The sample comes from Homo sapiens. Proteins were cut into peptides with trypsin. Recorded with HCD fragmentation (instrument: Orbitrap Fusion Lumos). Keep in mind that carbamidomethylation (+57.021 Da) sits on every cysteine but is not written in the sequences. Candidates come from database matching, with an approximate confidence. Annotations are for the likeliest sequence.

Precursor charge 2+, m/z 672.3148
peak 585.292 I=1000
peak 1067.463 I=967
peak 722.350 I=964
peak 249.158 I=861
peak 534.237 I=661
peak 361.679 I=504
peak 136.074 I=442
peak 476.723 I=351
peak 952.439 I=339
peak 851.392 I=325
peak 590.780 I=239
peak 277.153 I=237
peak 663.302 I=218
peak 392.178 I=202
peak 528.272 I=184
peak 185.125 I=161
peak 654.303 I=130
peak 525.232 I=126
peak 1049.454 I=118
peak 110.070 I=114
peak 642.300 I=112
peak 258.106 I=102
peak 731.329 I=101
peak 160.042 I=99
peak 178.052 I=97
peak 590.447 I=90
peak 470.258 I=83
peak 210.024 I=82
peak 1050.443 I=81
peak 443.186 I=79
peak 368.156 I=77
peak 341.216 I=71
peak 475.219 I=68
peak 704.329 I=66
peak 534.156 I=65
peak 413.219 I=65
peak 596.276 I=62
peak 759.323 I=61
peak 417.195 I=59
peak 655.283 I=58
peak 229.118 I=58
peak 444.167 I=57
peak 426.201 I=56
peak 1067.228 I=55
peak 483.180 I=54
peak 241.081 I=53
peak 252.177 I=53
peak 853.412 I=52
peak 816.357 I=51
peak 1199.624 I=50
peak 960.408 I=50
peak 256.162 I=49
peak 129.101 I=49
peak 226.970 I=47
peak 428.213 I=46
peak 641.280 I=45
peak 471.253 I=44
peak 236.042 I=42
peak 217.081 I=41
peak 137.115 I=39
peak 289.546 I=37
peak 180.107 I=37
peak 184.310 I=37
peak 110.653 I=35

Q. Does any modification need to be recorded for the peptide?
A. Yes, report a heavy SILAC label on R12.

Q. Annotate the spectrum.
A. [(185.125, "y1 +R[Label:13C(6)15N(4)]"), (256.162, "y2 +A"), (471.253, "y4 +SQ"), (528.272, "y5 +G"), (585.292, "y6 +G"), (722.350, "y7 +H"), (361.679, "y7²⁺"), (851.392, "y8 +E"), (426.201, "y8²⁺"), (952.439, "y9 +T"), (476.723, "y9²⁺"), (1067.463, "y10 +D"), (534.237, "y10²⁺"), (590.780, "y11²⁺ +I"), (277.153, "b2 +YI"), (392.178, "b3 +D"), (759.323, "b6 +TEH"), (417.195, "y8-H2O²⁺"), (1049.454, "y10-H2O"), (1050.443, "y10-NH3"), (525.232, "y10-H2O²⁺"), (475.219, "b4-H2O"), (249.158, "a2"), (731.329, "a6"), (663.302, "precursor-H2O²⁺"), (217.081, "internal DT"), (229.118, "internal ID"), (368.156, "internal TEH"), (483.180, "internal DTEH"), (110.070, "Imm-H"), (136.074, "Imm-Y")]

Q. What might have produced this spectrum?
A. YIDTEHGGSQAR[Label:13C(6)15N(4)]
Confidence: confident

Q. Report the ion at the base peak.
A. The annotation at m/z 585.292 is y6, which stands for the last 6 residues (GGSQAR), charge 1+.

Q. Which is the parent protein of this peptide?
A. Protein transport protein Sec23A (SEC23A, Q15436), residues 705 to 716.